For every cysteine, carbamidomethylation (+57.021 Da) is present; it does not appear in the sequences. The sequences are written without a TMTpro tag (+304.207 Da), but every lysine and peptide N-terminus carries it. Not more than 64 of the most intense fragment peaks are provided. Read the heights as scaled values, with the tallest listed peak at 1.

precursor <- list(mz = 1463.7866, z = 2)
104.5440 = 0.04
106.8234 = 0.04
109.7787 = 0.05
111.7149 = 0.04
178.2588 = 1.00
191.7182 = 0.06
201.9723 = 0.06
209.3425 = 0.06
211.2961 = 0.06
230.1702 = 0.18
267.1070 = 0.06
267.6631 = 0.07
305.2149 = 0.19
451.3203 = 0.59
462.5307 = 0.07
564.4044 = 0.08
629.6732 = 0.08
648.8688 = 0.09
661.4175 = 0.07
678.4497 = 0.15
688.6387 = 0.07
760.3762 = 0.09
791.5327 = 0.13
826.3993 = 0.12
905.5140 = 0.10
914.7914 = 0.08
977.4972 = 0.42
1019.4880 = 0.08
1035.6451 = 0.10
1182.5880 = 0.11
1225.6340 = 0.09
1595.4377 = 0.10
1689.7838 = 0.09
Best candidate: TREGNDLYHEMIESGVINLK (90%)
Modified residues: only the fixed ones
Chemical formula: C115[13C]14H210N30[15N]4O40S
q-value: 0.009
Identified fragments: y1 = 451.3203; y2 = 564.4044; y3 = 678.4497; y4 = 791.5327; b6 = 977.4972; b10++ = 760.3762; y3-NH3 = 661.4175; tag ion = 305.2149

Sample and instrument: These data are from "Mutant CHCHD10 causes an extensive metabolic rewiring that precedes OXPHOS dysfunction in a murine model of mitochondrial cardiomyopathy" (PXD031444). Material from Mus musculus was analysed. Experimental condition: material: heart. The digesting enzyme was trypsin. Which instrument and fragmentation? Orbitrap Fusion Lumos and HCD.